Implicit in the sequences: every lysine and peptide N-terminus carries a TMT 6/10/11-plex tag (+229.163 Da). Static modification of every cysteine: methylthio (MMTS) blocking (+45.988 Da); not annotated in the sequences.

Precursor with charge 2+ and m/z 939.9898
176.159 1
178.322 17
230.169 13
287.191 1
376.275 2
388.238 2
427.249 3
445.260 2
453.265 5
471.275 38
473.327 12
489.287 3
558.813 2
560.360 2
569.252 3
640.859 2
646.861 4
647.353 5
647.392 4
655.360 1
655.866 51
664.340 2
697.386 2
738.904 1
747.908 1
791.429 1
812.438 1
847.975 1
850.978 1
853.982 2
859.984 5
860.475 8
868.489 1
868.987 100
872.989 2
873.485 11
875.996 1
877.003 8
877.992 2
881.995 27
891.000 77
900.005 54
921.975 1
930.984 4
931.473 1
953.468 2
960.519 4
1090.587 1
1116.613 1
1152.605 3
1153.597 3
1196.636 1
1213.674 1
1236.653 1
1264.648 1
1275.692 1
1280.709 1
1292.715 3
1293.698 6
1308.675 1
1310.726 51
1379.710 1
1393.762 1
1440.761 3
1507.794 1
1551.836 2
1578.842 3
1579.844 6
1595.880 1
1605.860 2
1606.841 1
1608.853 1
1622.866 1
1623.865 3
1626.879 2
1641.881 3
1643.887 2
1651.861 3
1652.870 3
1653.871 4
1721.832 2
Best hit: GTT[Phospho]PPRSPESSPK - firm, 99%
Modifications: phosphorylation on T3
Chemical formula: C72[13C]8H134N19[15N]2O28P
Cleavages seen: 11 of 12
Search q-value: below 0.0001
Observed mass: 1877.965 Da
Annotated peaks: 230.17 cleaved tag; 287.19 b1; 376.28 y1; 388.24 b2; 471.28 b3-98; 473.33 y2; 558.81 y8^2; 560.36 y3; 569.25 b3; 646.86 y10-18^2; 647.35 y10-17^2; 647.39 y4; 655.87 y10^2; 664.34 PPRSPE internal; 697.39 y11-98^2; 747.91 y12-98^2; 873.49 y6; 891.00 parent-98^2; 930.98 parent-18^2; 931.47 parent-17^2; 960.52 y7; 1116.61 y8; 1196.64 y9-17; 1213.67 y9; 1292.72 y10-18; 1293.70 y10-17; 1308.68 b11-98; 1310.73 y10; 1393.76 y11-98

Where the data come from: The biological material was derived from Mus musculus. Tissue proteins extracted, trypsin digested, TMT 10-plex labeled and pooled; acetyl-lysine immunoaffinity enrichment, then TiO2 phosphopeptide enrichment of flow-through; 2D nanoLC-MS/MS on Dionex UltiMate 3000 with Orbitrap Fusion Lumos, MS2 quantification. Conditions of this sample: strain: C57BL/6J; material: quadriceps muscle; extract: TiO2 phosphopeptide enrichment (acetyl-lysine flow-through); sex: female; mixed groups: young, aged, aged + Corylin, pooled reference. Enzyme: trypsin. Spectra were acquired on Orbitrap Fusion Lumos.